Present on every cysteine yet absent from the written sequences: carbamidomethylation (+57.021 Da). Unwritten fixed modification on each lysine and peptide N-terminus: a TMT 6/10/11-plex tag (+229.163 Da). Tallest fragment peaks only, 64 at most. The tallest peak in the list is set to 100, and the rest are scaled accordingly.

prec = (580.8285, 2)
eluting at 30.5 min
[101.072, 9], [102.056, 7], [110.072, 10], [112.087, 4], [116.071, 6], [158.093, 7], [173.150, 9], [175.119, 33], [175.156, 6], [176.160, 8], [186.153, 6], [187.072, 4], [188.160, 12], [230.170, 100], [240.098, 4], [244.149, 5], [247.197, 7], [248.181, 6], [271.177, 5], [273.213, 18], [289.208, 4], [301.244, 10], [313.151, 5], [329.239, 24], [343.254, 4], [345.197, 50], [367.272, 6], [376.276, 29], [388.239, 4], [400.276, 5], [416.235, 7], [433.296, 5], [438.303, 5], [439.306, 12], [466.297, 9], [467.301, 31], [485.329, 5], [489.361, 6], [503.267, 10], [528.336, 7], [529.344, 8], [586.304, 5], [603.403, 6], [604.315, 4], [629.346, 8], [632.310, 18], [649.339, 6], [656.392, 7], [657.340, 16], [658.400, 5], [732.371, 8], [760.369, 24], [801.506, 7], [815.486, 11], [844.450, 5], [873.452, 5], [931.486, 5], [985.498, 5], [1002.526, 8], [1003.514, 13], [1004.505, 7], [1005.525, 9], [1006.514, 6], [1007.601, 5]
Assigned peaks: 101.072: Q immonium, 102.056: E immonium, 112.087: R-NH3 immonium, 158.093: y1-NH3, 175.119: y1, 230.170: whole tag, 271.177: y2-NH3, 289.208: a1, 503.267: b3, 529.344: y4, 604.315: a4, 632.310: b4, 732.371: a5, 760.369: b5, 844.450: y7, 873.452: b6
Candidate: SGEEQLLR [99%]
Molecular formula: C46[13C]4H86N13[15N]O17; Error: +2.1 ppm; Bond coverage: 6 of 7

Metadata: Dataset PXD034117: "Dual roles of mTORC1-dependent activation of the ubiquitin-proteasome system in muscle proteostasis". The biological source of the sample is Mus musculus. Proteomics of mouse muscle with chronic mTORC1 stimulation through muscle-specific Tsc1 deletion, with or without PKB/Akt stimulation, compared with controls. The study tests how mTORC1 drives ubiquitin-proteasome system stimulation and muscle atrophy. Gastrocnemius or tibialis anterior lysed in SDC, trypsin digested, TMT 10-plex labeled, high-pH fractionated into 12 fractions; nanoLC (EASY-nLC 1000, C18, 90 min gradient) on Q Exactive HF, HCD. Sample conditions: material: skeletal muscle. For digestion, trypsin was used. Measured on Q Exactive HF.